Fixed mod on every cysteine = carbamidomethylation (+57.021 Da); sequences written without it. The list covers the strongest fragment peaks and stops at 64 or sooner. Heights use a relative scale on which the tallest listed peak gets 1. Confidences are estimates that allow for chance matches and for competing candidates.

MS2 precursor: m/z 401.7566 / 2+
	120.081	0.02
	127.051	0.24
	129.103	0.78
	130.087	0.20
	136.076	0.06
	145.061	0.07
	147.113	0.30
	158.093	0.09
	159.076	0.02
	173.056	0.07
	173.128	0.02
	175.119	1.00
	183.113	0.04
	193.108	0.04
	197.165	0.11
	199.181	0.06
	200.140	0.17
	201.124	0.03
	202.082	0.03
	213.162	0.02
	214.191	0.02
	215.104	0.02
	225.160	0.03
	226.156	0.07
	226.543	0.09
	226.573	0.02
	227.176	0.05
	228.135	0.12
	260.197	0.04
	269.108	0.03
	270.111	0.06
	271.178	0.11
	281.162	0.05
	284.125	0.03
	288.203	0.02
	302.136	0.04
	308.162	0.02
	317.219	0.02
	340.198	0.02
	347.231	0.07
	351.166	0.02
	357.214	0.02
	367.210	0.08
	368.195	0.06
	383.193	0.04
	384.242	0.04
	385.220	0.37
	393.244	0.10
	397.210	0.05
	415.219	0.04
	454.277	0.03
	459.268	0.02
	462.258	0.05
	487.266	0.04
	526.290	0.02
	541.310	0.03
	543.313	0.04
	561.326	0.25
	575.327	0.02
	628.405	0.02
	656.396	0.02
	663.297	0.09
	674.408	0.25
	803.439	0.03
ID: KIVDSIK (confidence 0.99)
Formula: C36H67N9O11; Calculated monoisotopic mass: 801.4960 Da; Precursor error: +3.3 ppm; Matched intensity: 39%; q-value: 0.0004; Taxon: Fervidobacterium pennivorans; Measured neutral mass: 801.499 Da
Fragment ions: y1 +K at 147.113, y2 +I at 260.197, y3 +S at 347.231, y4 +D at 462.258, y5 +V at 561.326, y5(2+) at 281.162, y6 +I at 674.408, b5 at 543.313, b6 +I at 656.396, y1-18 at 129.103, y1-17 at 130.087, b2-17 at 225.160, b5-17 at 526.290, a2 at 214.191, a6 at 628.405, p-17(2+) at 393.244, int. VDS-18 at 284.125, int. VDS at 302.136, int. IVDS at 415.219

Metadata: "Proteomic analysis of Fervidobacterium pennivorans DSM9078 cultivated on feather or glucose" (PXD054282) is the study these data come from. Sample source (organism): Fervidobacterium pennivorans DSM 9078. Sample conditions: strain: DSM 9078; genome: CP003260. Protein digestion was performed with trypsin. MS used: Orbitrap Exploris 480.